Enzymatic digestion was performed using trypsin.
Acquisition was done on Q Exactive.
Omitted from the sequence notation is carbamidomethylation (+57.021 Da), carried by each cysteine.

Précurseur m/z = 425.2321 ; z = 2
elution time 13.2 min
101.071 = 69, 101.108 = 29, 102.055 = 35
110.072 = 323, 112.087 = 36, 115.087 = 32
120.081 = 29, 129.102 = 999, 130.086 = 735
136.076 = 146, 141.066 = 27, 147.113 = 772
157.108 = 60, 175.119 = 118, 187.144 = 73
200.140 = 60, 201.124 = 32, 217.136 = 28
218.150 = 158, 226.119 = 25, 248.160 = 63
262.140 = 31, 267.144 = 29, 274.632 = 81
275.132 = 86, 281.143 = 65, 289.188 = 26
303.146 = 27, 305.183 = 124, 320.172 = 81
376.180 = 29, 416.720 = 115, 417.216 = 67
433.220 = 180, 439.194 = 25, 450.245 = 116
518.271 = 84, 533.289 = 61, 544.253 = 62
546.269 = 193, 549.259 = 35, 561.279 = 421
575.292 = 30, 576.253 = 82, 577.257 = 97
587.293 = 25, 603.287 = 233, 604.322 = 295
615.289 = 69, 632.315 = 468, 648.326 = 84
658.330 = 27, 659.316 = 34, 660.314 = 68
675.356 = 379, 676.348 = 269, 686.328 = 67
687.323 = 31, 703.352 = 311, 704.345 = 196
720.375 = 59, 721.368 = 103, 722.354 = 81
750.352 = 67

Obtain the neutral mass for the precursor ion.
848.450 Da, where the mass equals 2 times (m/z − 1.00728).

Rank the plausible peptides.
1. RFEQAAK (0.98)

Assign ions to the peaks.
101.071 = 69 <immonium Q>, 101.108 = 29 <immonium K>, 102.055 = 35 <immonium E>
110.072 = 323 <unknown>, 112.087 = 36 <immonium R-NH3>, 115.087 = 32 <unknown>
120.081 = 29 <immonium F>, 129.102 = 999 <y1-H2O>, 130.086 = 735 <y1-NH3>
136.076 = 146 <unknown>, 141.066 = 27 <unknown>, 147.113 = 772 <y1>
157.108 = 60 <unknown>, 175.119 = 118 <unknown>, 187.144 = 73 <unknown>
200.140 = 60 <y2-H2O>, 201.124 = 32 <y2-NH3>, 217.136 = 28 <unknown>
218.150 = 158 <y2>, 226.119 = 25 <unknown>, 248.160 = 63 <unknown>
262.140 = 31 <unknown>, 267.144 = 29 <unknown>, 274.632 = 81 <unknown>
275.132 = 86 <unknown>, 281.143 = 65 <b4²⁺>, 289.188 = 26 <y3>
303.146 = 27 <unknown>, 305.183 = 124 <unknown>, 320.172 = 81 <unknown>
376.180 = 29 <unknown>, 416.720 = 115 <precursor-NH3²⁺>, 417.216 = 67 <unknown>
433.220 = 180 <b3>, 439.194 = 25 <unknown>, 450.245 = 116 <unknown>
518.271 = 84 <unknown>, 533.289 = 61 <unknown>, 544.253 = 62 <b4-NH3>
546.269 = 193 <unknown>, 549.259 = 35 <unknown>, 561.279 = 421 <b4>
575.292 = 30 <unknown>, 576.253 = 82 <unknown>, 577.257 = 97 <unknown>
587.293 = 25 <unknown>, 603.287 = 233 <unknown>, 604.322 = 295 <a5>
615.289 = 69 <b5-NH3>, 632.315 = 468 <b5>, 648.326 = 84 <unknown>
658.330 = 27 <unknown>, 659.316 = 34 <unknown>, 660.314 = 68 <unknown>
675.356 = 379 <a6>, 676.348 = 269 <unknown>, 686.328 = 67 <b6-NH3>
687.323 = 31 <unknown>, 703.352 = 311 <b6>, 704.345 = 196 <unknown>
720.375 = 59 <unknown>, 721.368 = 103 <unknown>, 722.354 = 81 <unknown>
750.352 = 67 <unknown>